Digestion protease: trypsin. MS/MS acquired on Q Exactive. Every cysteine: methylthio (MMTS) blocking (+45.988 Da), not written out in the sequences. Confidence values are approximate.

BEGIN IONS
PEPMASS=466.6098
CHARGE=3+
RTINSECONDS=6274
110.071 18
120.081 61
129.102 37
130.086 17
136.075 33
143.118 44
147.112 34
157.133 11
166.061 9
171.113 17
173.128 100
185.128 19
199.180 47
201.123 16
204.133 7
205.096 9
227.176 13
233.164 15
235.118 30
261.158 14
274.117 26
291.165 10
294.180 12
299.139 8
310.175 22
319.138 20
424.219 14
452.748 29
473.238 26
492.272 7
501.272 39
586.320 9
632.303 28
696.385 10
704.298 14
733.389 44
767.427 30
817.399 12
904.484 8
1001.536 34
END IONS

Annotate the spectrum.
147.112 = y1, 696.385 = y6, 767.427 = y7, 904.484 = y8, 452.748 = y8 2+, 1001.536 = y9, 501.272 = y9 2+, 171.113 = b2, 129.102 = y1-H2O, 130.086 = y1-NH3, 492.272 = y9-H2O 2+, 143.118 = a2, 110.071 = Imm-H, 120.081 = Imm-F

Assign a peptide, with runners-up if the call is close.
VAIIPHASFTTIK
ID confidence: 99%

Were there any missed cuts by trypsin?
No missed sites.

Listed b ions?
b2.